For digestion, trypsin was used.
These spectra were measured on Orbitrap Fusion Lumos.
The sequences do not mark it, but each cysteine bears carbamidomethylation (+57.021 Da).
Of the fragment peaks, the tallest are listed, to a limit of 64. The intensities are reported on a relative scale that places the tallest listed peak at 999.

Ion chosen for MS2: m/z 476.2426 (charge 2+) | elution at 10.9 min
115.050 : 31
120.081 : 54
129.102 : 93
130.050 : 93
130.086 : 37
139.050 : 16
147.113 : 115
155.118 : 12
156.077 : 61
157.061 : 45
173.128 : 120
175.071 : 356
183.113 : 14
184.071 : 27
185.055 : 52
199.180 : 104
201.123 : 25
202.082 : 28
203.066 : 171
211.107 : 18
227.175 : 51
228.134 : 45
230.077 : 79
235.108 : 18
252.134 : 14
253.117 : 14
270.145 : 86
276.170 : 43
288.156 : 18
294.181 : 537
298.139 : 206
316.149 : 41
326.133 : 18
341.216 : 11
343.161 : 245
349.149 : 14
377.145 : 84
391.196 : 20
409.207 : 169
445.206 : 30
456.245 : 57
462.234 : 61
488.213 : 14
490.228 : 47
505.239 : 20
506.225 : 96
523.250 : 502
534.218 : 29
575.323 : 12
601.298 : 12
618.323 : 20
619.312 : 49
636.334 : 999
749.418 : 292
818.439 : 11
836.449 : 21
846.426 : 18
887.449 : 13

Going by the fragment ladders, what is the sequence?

Since the precursor at m/z 476.2426 has charge 2+, its neutral mass is 950.471 Da.

For the y series, read from the C-terminus and start from water plus a proton (19.018):
y1 147.113: +128.095 = K
y2 294.181: +147.068 = F
y3 409.207: +115.026 = D
y4 523.250: +114.043 = N
y5 636.334: +113.084 = L/I
y6 749.418: +113.084 = L/I
y7 836.449: +87.031 = S
Remaining mass between the last y ion and MH+: 115.03 = D

b series (read from the N-terminus; start 1.007, a proton):
b2 203.066: +202.059 = perhaps A + M, or D + S (order unknown)
b3 316.149: +113.083 = L/I

The assignment is DSIINDFK, and calculation gives its mass as 950.471 Da. These steps cannot tell L from I.

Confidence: 99%
Matched peaks: 120.081 -> immonium F | 129.102 -> y1-H2O | 130.086 -> y1-NH3 | 147.113 -> y1 | 173.128 -> internal-SI-CO | 175.071 -> a2 | 183.113 -> internal-SI-H2O | 185.055 -> b2-H2O | 199.180 -> internal-II-CO | 201.123 -> internal-SI | 202.082 -> internal-ND-CO | 203.066 -> b2 | 227.175 -> internal-II | 228.134 -> internal-IN | 230.077 -> internal-ND | 276.170 -> y2-H2O | 288.156 -> a3 | 294.181 -> y2 | 298.139 -> b3-H2O | 316.149 -> b3 | 341.216 -> internal-IIN | 343.161 -> internal-IND | 377.145 -> internal-NDF | 391.196 -> y3-H2O | 409.207 -> y3 | 456.245 -> internal-IIND | 490.228 -> internal-INDF | 505.239 -> y4-H2O | 506.225 -> y4-NH3 | 523.250 -> y4 | 618.323 -> y5-H2O | 619.312 -> y5-NH3 | 636.334 -> y5 | 749.418 -> y6 | 818.439 -> y7-H2O | 836.449 -> y7